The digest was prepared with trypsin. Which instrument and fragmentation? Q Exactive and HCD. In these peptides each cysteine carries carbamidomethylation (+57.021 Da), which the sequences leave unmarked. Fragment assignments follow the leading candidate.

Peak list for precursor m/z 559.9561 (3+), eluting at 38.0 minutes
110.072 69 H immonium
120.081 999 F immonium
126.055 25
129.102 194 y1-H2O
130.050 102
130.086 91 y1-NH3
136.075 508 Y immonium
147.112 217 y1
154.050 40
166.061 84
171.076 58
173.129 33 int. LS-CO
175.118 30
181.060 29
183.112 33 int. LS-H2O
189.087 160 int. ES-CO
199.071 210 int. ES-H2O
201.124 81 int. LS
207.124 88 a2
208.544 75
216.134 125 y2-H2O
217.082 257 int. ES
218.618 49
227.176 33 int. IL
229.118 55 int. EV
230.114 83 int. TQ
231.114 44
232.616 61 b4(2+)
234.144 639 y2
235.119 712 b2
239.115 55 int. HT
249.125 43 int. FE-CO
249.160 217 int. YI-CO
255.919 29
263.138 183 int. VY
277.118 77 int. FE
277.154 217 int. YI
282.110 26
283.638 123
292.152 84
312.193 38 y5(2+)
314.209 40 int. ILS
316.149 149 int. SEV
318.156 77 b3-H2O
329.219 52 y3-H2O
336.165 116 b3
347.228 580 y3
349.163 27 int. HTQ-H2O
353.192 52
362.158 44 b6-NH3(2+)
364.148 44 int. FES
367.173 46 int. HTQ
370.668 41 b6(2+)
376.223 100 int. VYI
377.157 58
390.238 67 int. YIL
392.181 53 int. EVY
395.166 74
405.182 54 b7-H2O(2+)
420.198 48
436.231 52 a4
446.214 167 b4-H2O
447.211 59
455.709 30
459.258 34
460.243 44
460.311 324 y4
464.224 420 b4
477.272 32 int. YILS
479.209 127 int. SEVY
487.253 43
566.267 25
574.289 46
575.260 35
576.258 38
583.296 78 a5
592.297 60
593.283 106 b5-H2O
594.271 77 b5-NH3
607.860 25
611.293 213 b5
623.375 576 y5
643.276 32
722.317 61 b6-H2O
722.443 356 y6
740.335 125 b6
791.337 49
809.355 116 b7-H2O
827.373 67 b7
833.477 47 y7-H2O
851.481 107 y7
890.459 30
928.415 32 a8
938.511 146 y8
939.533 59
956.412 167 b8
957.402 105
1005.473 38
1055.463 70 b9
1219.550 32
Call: PHTQFESEVYILSK 0.99
Modified residues: none | Chemical formula: C77H116N18O24 | Bonds covered: 12 of 13 | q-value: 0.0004 | Order not shown by the fragments: P1-H2